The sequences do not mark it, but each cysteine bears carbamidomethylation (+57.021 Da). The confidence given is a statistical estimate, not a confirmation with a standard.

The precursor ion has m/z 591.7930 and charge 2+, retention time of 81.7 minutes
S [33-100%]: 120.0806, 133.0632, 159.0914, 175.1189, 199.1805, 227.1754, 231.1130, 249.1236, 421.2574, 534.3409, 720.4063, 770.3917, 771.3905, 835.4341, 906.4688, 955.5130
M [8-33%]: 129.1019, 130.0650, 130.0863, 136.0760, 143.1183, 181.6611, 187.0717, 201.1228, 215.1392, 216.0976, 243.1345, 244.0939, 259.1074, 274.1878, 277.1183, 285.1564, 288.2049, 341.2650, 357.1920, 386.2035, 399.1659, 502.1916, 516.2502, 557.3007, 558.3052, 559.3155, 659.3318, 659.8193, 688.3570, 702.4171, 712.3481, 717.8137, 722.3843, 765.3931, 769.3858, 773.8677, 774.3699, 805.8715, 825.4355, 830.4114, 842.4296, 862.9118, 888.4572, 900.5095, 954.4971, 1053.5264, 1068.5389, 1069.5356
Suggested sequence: EFAN(+0.98)GEIFVR (very strong)
Calculated monoisotopic mass: 1181.5717 Da
Mass error: -0.2 ppm
Cleavages seen: 8 of 9
Peak labels: y(8) at 906.4688 | y(7) at 835.4341 | y(6) at 720.4063 | a(2) at 249.1236 | y(4) at 534.3409 | y(3) at 421.2574 | immonium F at 120.0806 | y(1) at 175.1189 | internal AN(+0.98)G at 244.0939 | b(2)-H2O at 259.1074 | y(2) at 274.1878 | b(2) at 277.1183 | y(8)-H2O at 888.4572 | y(9) at 1053.5264 | b(5)-H2O at 502.1916

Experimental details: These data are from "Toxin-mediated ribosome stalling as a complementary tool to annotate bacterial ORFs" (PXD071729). Species sampled: Mycobacterium tuberculosis H37Rv. Digestion enzyme: trypsin. The measurements were made on Orbitrap Eclipse.